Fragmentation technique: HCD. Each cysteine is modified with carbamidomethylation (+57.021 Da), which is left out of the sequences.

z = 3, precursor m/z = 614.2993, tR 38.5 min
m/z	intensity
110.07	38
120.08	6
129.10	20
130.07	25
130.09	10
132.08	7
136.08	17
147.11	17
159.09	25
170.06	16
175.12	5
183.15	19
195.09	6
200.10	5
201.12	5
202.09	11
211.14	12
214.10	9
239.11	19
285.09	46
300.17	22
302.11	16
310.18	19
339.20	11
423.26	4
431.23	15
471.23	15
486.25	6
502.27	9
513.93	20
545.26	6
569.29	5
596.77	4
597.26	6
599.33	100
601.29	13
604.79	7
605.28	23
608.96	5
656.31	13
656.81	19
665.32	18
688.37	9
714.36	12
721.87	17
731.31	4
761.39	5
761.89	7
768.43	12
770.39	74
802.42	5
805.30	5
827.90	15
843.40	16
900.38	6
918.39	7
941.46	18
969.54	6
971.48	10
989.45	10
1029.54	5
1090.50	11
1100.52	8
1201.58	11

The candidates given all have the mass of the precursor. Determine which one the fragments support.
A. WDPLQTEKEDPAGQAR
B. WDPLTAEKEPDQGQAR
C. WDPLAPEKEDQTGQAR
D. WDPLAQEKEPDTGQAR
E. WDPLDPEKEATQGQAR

WDPLQTEKEDPAGQAR, choice A.

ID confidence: 99%
Explained peaks:
  159.09 imm(W)
  175.12 y1
  183.15 int(PL-CO)
  200.10 int(QA)
  211.14 int(PL)
  300.17 y6(2+)
  302.11 b2
  339.20 int(PLQ)
  431.23 y4
  486.25 y9(2+)
  502.27 y5
  513.93 y14(3+)
  569.29 int(PLQTE)
  599.33 y6
  601.29 y11(2+)
  656.31 y12-H2O(2+)
  656.81 y12-NH3(2+)
  665.32 y12(2+)
  714.36 y7
  721.87 y13(2+)
  761.39 y14-H2O(2+)
  761.89 y14-NH3(2+)
  770.39 y14(2+)
  827.90 y15(2+)
  843.40 y8
  971.48 y9
  1201.58 y11